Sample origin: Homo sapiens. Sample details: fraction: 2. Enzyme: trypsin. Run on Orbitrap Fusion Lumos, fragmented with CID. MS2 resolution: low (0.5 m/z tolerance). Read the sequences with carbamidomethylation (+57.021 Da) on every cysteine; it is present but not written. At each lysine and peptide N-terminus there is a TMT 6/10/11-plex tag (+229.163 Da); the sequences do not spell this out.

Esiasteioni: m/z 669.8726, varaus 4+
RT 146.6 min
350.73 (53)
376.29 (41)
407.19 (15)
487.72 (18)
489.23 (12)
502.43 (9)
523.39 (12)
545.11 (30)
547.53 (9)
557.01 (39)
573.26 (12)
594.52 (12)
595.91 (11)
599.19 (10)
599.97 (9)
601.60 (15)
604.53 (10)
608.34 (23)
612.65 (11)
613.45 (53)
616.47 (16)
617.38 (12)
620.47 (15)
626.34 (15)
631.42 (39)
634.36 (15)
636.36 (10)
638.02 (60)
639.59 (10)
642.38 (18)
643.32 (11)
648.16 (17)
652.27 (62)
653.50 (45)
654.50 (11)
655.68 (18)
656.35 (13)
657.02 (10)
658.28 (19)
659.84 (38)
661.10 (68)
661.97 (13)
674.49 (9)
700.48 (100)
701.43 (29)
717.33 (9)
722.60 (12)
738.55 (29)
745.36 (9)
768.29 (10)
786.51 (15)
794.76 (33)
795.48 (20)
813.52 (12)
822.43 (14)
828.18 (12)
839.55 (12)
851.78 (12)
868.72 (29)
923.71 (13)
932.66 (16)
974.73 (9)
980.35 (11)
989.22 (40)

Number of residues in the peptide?
It contains 20 residues.

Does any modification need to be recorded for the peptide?
Yes, report oxidation on M2.

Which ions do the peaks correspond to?
ion	m/z
y1	376.29
y2	489.23
y4	700.48
y4²⁺	350.73
y5	813.52
y10²⁺	722.60
b4	674.49
b12²⁺	738.55
b14²⁺	868.72
b15²⁺	932.66
b16²⁺	989.22
b4-H2O	656.35
y12²⁺ or b13²⁺	794.76
y4 13C	701.43

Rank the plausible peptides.
IM(ox)ALGNEDGSIEIFQIPNLK
P(correct): 99%